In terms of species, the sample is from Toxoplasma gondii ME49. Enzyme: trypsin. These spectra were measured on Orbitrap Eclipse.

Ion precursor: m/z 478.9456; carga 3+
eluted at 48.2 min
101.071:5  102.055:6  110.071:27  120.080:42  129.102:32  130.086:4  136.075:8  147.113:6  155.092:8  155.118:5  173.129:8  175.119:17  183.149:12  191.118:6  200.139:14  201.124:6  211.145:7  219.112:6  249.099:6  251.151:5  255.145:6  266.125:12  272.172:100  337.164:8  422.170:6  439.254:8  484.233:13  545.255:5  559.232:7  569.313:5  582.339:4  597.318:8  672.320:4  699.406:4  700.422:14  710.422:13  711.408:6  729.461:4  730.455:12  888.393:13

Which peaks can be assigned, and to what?
immonium Q 101.071 | immonium H 110.071 | immonium F 120.080 | y1 175.119 | internal PL-CO 183.149 | internal AF-CO 191.118 | internal PL 211.145 | internal AF 219.112 | b2-NH3 249.099 | y2-NH3 255.145 | b2 266.125 | y2 272.172 | b3 337.164 | internal PLID 439.254 | b4 484.233 | b10^2 582.339 | b5 597.318 | y6 710.422

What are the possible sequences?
{"HQAFLKPLIDPR": "high"}

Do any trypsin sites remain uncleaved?
Missed cleavages: none.

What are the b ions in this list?
b2, b3, b4, b5 and b10.

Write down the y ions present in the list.
y1, y2 and y6.

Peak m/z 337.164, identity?
m/z 337.164 is due to b3, that is, the first 3 residues (HQA), charge 1+.